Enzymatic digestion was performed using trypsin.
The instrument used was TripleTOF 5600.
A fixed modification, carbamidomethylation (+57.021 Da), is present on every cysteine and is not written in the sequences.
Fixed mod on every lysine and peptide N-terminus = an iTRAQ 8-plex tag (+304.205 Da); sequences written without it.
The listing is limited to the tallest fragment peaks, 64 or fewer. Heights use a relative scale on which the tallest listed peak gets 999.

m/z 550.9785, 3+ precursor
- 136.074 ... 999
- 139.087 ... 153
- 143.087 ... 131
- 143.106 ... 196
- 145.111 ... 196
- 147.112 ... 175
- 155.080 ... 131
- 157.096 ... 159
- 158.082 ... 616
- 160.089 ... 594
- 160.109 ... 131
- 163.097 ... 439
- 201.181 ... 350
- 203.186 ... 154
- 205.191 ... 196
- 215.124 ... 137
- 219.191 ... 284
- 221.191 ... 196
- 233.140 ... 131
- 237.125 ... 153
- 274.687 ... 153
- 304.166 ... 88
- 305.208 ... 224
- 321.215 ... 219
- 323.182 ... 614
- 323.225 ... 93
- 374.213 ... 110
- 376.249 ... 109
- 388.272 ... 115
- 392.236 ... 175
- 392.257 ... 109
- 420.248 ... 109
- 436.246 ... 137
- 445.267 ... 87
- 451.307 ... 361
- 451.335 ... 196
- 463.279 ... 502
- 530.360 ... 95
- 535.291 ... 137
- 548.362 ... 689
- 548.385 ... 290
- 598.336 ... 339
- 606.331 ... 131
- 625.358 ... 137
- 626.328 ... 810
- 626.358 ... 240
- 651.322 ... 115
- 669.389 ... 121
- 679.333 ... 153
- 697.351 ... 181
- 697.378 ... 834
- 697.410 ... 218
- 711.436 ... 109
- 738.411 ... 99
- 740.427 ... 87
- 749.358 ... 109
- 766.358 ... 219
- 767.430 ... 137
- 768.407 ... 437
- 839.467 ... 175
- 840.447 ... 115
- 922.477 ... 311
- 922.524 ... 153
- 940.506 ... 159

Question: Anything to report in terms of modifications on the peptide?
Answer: Modifications to report: none.

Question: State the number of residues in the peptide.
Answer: 10 residues.

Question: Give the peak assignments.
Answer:
y(1) +K	451.307
y(2) +P	548.362
y(2) 2+	274.687
y(3) +Y	711.436
b(1) +S	392.236
b(2) +A	463.279
b(4) +YA	697.378
b(5) +A	768.407
b(6) +A	839.467
b(7) +T	940.506
y(2)-H2O	530.360
b(2)-H2O	445.267
b(7)-H2O	922.477
a(3)	598.336
immonium Y	136.074

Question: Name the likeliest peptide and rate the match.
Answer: SAYAAATYPK (99%)

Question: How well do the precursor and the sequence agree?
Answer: Error in ppm: -6.1 (calculated m/z 550.9819).

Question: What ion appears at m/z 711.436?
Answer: The peak at m/z 711.436 comes from y(3), that is, the last 3 residues (YPK), charge 1+.

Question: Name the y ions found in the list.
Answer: y1, y2 and y3.